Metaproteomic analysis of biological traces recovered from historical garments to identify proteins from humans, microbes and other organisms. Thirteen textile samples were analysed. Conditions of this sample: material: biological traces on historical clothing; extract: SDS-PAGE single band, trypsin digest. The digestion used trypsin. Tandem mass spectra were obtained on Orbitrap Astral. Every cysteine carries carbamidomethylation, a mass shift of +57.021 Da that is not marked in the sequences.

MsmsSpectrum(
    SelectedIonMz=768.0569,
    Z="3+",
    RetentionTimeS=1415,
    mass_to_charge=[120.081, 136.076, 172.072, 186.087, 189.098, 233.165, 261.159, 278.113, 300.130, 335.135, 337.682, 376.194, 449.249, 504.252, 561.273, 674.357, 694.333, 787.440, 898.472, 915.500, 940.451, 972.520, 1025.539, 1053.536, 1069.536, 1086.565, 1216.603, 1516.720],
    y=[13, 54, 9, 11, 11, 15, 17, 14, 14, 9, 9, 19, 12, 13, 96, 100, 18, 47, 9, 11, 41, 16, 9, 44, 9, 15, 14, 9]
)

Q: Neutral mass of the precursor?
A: 2301.149 Da, found by subtracting 1.00728 from the m/z and multiplying the difference by 3.

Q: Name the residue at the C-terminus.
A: The residue is arginine (R).

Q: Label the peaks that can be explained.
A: y3 = 376.19, y4 = 504.25, y5 = 561.27, y6 = 674.36, y6^2+ = 337.68, y7 = 787.44, y8 = 915.50, y9 = 972.52, y10 = 1086.57, b2 = 261.16, b8 = 940.45, b9 = 1053.54, b10 = 1216.60, b12^2+ = 694.33, y8-NH3 = 898.47, y8-H2O^2+ = 449.25, y10-NH3 = 1069.54, a2 = 233.17, a9 = 1025.54, internal-NG = 172.07, internal-GQ = 186.09, internal-YN = 278.11, internal-NGQ = 300.13, internal-YNG = 335.14, immonium F = 120.08, immonium Y = 136.08

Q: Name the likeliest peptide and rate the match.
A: {"LFVEHGQEIYNGQIIGQNSR": 0.99}

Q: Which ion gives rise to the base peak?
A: At m/z 674.357: y6, corresponding to the last 6 residues (IGQNSR), charge 1+.

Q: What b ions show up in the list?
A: b2, b8, b9, b10 and b12.

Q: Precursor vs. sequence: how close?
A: The calculated m/z is 768.0573, so the error is -0.6 ppm.